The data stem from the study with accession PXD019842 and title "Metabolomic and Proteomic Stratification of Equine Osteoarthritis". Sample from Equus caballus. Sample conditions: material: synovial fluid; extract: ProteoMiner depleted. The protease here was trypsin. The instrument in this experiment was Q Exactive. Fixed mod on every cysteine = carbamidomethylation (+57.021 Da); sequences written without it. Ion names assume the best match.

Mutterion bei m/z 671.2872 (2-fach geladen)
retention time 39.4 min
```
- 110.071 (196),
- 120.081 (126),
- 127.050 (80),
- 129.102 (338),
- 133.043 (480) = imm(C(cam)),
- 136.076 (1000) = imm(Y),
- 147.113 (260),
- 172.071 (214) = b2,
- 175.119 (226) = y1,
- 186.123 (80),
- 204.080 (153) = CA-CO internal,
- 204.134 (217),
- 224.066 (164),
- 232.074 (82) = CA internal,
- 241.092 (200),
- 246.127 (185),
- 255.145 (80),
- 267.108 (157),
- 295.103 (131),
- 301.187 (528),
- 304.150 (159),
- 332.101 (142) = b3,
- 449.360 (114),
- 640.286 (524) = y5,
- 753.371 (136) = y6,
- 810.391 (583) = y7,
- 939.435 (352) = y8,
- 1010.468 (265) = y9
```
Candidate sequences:
* GNCAEGLGMNYR (0.99)
Molecular formula: C53H84N18O19S2
Calculated mass: 1340.5602 Da
Mass error: -0.2 ppm
Intensity explained: 58%
Cleavages seen: 7 of 11
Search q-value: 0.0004
Termini: one end was not made by the enzyme